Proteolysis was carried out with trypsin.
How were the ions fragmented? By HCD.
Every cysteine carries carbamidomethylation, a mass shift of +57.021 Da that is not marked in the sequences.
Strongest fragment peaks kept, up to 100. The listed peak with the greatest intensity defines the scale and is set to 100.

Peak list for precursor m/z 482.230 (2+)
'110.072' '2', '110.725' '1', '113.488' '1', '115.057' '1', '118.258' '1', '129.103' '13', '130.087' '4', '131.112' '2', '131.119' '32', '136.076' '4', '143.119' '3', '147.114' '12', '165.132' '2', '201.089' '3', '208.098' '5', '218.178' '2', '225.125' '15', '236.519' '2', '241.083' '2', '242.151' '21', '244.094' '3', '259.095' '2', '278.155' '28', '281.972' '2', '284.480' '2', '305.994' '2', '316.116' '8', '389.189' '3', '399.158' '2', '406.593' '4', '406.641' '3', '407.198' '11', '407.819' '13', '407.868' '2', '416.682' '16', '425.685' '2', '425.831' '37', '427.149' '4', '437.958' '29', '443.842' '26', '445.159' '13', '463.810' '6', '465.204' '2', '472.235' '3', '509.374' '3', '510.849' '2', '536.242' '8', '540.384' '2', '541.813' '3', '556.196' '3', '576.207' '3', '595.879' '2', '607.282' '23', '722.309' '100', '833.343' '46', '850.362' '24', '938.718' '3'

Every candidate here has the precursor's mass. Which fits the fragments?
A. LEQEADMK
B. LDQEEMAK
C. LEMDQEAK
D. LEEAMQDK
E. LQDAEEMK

Choice E (LQDAEEMK). How many b and y ions match? 4 for A, 4 for B, 3 for C, 3 for D and 9 for E.

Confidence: almost certain
Peak labels: {"147.114": "y1", "278.155": "y2", "407.198": "y3", "536.242": "y4", "607.282": "y5", "722.309": "y6", "850.362": "y7", "425.685": "y7²⁺", "242.151": "b2", "129.103": "y1-H2O", "130.087": "y1-NH3", "389.189": "y3-H2O", "833.343": "y7-NH3", "416.682": "y7-H2O²⁺", "225.125": "b2-NH3", "201.089": "int AE", "241.083": "int EE-H2O", "244.094": "int QD", "259.095": "int EE", "316.116": "int DAE", "445.159": "int DAEE"}